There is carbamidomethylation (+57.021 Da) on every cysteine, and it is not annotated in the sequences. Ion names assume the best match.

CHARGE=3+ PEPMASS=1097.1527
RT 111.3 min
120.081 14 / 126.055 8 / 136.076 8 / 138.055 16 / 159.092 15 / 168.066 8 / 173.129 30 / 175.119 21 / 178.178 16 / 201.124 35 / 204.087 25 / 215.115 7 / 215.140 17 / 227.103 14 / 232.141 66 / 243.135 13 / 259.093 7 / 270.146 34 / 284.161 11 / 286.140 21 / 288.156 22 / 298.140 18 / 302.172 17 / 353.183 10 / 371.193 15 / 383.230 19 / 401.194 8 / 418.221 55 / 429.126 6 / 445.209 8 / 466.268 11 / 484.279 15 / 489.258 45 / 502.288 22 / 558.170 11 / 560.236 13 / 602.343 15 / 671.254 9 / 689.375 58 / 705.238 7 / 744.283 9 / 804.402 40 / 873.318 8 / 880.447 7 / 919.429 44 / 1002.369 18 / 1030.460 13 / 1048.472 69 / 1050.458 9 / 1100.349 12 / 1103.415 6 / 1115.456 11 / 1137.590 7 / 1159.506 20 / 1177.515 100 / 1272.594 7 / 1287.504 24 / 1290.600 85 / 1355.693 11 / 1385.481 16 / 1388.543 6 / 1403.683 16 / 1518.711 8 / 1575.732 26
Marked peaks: 175.119: y1+ +R, 232.141: y2+ +G, 418.221: y3+ +W, 489.258: y4+ +A, 602.343: y5+ +L, 689.375: y6+ +S, 804.402: y7+ +D, 919.429: y8+ +D, 1048.472: y9+ +E, 1177.515: y10+ +E, 1290.600: y11+ +L, 1403.683: y12+ +I, 1518.711: y13+ +D, 1575.732: y14+ +G, 201.124: b2+ +SL, 288.156: b3+ +S, 502.288: b5+ +IT, 215.115: y2-NH3+, 401.194: y3-NH3+, 1030.460: y9-H2O+, 1159.506: y10-H2O+, 1272.594: y11-H2O+, 270.146: b3-H2O+, 383.230: b4-H2O+, 484.279: b5-H2O+, 173.129: a2+, 215.140: int. IT, 227.103: int. PE, 243.135: int. EL, 259.093: int. EE, 284.161: int. SIT-H2O, 286.140: int. LGD, 298.140: int. PEA, 302.172: int. SIT, 445.209: int. PEAF, 560.236: int. PEAFD, 120.081: imm F, 159.092: imm W
Best match: SLSITPEAFDS[Phospho]DEELGDILEEDDSLAWGR, probability 80%; SLSIT[Phospho]PEAFDSDEELGDILEEDDSLAWGR, probability 15%
Protein's organism: Mus musculus

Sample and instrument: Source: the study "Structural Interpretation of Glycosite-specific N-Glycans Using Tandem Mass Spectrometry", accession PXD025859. The sample: organism: Mus musculus; material: brain; treatment: untreated; extract: MAX glycopeptide enrichment. Proteolysis: trypsin. Instrument used: Orbitrap Fusion Lumos. Fragmentation used: HCD.